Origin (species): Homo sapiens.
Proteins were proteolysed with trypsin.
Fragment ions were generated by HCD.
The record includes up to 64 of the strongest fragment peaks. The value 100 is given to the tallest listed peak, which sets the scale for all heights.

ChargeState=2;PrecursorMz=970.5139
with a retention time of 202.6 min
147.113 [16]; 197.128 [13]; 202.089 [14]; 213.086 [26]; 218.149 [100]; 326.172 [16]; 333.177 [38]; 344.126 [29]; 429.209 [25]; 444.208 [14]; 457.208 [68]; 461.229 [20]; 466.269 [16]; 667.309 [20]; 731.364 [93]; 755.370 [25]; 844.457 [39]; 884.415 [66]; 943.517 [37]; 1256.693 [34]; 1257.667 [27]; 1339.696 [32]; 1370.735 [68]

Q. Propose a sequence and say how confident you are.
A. LPDMLNAEIVLGNVQN[+0.9840]AK [99%]

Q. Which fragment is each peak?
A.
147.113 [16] y_1; 197.128 [13] unassigned; 202.089 [14] unassigned; 213.086 [26] internal PD; 218.149 [100] y_2; 326.172 [16] b_3; 333.177 [38] y_3; 344.126 [29] internal PDM; 429.209 [25] unassigned; 444.208 [14] y_4-17; 457.208 [68] b_4; 461.229 [20] y_4; 466.269 [16] unassigned; 667.309 [20] b_6-17; 731.364 [93] y_7; 755.370 [25] b_7; 844.457 [39] y_8; 884.415 [66] b_8; 943.517 [37] y_9; 1256.693 [34] y_12; 1257.667 [27] unassigned; 1339.696 [32] unassigned; 1370.735 [68] y_13

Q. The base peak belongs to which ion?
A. The peak at m/z 218.149 belongs to y_2, i.e. the last 2 residues (AK), charge 1+.